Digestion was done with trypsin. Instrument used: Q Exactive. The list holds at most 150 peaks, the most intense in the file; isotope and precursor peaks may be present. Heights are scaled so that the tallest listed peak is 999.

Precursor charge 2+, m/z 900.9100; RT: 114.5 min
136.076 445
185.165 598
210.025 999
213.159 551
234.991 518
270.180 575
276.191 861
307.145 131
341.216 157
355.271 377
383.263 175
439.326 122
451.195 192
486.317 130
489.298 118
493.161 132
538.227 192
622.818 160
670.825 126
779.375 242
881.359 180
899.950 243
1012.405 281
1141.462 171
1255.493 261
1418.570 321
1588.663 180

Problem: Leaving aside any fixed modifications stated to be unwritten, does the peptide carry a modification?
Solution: Yes, the following: carbamidomethylation on C15.

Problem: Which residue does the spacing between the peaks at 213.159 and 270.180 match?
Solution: It works out to 57.021, which fits glycine (G) (residue mass 57.021).

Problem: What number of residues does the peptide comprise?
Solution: 16 residues in total.

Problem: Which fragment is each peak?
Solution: 307.145 -> y_2 +C(+57.02)K, 451.195 -> y_4 +GS, 538.227 -> y_5 +S, 881.359 -> y_8 +DDL, 1012.405 -> y_9 +M, 1141.462 -> y_10 +E, 1255.493 -> y_11 +N, 1418.570 -> y_12 +Y, 1588.663 -> y_14 +GL, 213.159 -> b_2 +VL, 270.180 -> b_3 +G, 383.263 -> b_4 +L, 185.165 -> a_2, 355.271 -> a_4, 136.076 -> imm(Y)

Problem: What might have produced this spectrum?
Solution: VLGLYNEMDDLSGSC(+57.02)K
Estimated probability: 99%
Competing matches: none

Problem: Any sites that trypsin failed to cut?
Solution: Count: 0.

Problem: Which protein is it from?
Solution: Nsp1_C domain-containing protein (npp-11, O01576), residues 648 to 663.

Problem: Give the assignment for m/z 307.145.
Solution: At m/z 307.145: y_2, corresponding to the last 2 residues (CK), charge 1+.